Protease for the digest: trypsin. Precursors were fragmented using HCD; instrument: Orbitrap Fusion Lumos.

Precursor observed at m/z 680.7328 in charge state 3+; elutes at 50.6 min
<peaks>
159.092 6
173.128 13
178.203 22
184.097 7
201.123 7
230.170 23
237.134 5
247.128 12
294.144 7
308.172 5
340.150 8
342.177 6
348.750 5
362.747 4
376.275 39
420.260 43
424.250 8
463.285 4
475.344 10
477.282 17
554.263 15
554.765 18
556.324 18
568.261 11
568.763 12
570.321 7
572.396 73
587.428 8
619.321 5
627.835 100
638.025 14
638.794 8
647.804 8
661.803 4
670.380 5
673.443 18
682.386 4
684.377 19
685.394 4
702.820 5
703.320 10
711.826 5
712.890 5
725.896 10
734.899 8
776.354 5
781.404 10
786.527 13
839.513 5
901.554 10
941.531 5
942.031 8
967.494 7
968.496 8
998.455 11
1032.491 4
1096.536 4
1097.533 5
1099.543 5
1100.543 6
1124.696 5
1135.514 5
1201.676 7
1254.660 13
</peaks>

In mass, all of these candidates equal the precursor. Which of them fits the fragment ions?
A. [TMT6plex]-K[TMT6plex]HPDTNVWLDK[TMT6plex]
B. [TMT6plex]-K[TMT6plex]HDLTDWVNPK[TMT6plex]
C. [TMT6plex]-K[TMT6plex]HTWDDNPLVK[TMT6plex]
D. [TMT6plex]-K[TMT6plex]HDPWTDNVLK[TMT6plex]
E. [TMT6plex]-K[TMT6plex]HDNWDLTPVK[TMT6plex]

E, peptide [TMT6plex]-K[TMT6plex]HDNWDLTPVK[TMT6plex].

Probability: 99%
Fragment assignments: immonium W 159.092, whole tag 230.170, b2 2+ 362.747, y1 376.275, b3 2+ 420.260, y2 475.344, b4 2+ 477.282, b5 2+ 570.321, y3 572.396, b1 587.428, b6-NH3 2+ 619.321, b6 2+ 627.835, y4 673.443, b7 2+ 684.377, b8-H2O 2+ 725.896, b8 2+ 734.899, y5 786.527, b3 839.513, y6 901.554, y8 1201.676, b6 1254.660